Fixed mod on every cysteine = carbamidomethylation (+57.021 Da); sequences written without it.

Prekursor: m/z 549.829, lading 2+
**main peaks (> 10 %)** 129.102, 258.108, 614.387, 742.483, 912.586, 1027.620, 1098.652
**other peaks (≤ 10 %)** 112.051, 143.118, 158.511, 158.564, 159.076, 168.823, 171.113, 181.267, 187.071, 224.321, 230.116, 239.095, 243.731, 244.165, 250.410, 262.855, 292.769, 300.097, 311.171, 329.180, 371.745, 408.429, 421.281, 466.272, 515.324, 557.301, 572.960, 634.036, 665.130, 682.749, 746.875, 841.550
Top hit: ADAVKVTLGPK (confidence 0.99)
Molecular formula: C49H87N13O15
Calculated monoisotopic mass: 1097.6445 Da
Share of listed intensity explained: 79%
Cleavages seen: 7 of 10
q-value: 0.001
Protein match: Chaperonin GroEL (groEL, P0A6F7)
Residues: 24-34
Protein's organism: Escherichia coli
Neutral mass: 1097.643 Da
Residues whose order the peaks leave open: T7-G9, P10-K11
Fragment matches: {"129.102": "y1-H2O", "159.076": "a2", "187.071": "b2", "230.116": "a3", "244.165": "y2", "258.108": "b3", "371.745": "y7^2", "421.281": "y8^2", "515.324": "y5", "614.387": "y6", "742.483": "y7", "841.550": "y8", "912.586": "y9", "1027.620": "y10", "1098.652": "prec"}

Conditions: Taxon: Escherichia coli. Sample details: strain: chi1488 (minicell-producing); material: minicells (cell poles); extract: anti-GFP pull-down of MS2-GFP-bound RNA, on-bead tryptic digest. For digestion, trypsin was used. Instrument for these spectra: Q Exactive Plus. Fragment peaks have been charge-reduced to 1+ wherever their charge could be determined.